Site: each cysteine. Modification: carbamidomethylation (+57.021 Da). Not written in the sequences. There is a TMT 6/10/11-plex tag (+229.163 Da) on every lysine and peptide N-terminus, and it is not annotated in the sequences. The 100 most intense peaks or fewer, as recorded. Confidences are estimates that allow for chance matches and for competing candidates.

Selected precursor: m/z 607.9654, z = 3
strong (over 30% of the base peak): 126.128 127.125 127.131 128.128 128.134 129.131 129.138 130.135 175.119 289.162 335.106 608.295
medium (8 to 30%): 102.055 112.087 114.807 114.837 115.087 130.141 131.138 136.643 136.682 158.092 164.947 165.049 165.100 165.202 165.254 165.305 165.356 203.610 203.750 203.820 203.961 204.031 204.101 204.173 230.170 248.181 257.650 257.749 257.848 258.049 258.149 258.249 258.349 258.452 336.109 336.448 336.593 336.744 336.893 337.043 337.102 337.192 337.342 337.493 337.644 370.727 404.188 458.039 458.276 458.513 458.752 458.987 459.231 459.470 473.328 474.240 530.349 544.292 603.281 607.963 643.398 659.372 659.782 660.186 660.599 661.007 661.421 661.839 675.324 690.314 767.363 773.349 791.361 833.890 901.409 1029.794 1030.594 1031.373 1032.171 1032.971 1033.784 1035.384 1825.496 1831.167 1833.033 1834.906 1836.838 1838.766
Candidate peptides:
1) EDESTISGDRVDGGR (confidence 0.99)
Modified residues: only the fixed ones
Precursor mass error: +2.2 ppm
Bond coverage: 7 of 14
Peak labels: [(175.119, "y1"), (289.162, "y3"), (404.188, "y4"), (474.240, "b2"), (603.281, "b3"), (690.314, "b4"), (791.361, "b5"), (767.363, "b12²⁺"), (158.092, "y1-NH3"), (901.409, "y9-NH3"), (773.349, "b5-H2O"), (607.963, "p³⁺"), (102.055, "imm(E)"), (112.087, "imm(R-NH3)"), (230.170, "tag ion"), (126.128, "reporter"), (127.125, "reporter"), (127.131, "reporter"), (128.128, "reporter"), (128.134, "reporter"), (129.131, "reporter"), (129.138, "reporter"), (130.135, "reporter"), (130.141, "reporter"), (131.138, "reporter")]

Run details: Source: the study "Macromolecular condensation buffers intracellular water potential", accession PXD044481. Species sampled: Mus musculus. Recorded for this sample: material: primary lung fibroblasts; tmt channels: control, hypoosmotic, hyperosmotic, low temperature, high temperature (duplicates) mixed in one run. Enzyme: trypsin. Run on Q Exactive, fragmented with HCD.